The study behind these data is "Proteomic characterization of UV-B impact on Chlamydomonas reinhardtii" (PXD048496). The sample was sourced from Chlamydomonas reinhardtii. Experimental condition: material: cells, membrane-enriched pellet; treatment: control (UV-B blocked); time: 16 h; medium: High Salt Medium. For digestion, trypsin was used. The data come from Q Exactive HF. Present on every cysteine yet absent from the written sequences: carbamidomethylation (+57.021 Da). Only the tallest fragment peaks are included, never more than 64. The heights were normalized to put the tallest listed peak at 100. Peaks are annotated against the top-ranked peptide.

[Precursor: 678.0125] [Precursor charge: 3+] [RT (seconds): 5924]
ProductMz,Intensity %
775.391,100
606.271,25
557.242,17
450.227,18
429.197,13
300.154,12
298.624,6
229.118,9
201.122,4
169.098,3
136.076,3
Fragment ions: immonium Y = 136.076; internal PA = 169.098; a2 = 201.122; b2 = 229.118; b3 = 300.154; b4 = 429.197; y4 = 450.227; y7 = 775.391
First choice: (fo)-SIAELGIYPAVDPLDSTSR
Probability correct: 40%
Competing matches: other, 60%